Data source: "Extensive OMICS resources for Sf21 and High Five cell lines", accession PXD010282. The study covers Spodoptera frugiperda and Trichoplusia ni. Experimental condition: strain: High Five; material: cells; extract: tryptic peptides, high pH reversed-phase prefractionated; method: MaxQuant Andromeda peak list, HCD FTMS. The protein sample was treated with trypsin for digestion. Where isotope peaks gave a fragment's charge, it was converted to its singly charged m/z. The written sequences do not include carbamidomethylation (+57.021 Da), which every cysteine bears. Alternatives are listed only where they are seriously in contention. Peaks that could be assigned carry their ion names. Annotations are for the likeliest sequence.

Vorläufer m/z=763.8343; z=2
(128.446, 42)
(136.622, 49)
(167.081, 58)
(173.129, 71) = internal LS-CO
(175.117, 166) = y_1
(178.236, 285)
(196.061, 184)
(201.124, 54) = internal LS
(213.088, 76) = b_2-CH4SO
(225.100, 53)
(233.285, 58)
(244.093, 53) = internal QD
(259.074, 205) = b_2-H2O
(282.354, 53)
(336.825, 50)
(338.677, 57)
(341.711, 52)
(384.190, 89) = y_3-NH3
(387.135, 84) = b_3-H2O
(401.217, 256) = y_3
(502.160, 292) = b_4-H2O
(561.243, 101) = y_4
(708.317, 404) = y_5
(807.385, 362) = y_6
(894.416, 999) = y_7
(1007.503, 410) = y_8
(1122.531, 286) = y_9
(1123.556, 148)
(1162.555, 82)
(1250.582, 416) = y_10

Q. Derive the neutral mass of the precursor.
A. The m/z less the proton mass (1.00728), all multiplied by 2, is 1525.654 Da.

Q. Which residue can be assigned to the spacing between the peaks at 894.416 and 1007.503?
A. Peak-to-peak difference 113.087; matches leucine or isoleucine (L/I), residue mass 113.084.

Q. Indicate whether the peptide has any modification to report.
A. Yes, oxidation on M2.

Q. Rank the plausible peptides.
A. EM[Oxidation]QDLSVFCPER
Confidence: 0.99

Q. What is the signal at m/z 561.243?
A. The m/z 561.243 peak is y_4, meaning the last 4 residues (CPER), charge 1+.

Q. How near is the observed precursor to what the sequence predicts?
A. The calculated value is m/z 763.8343, and the resulting error is 0.0 ppm.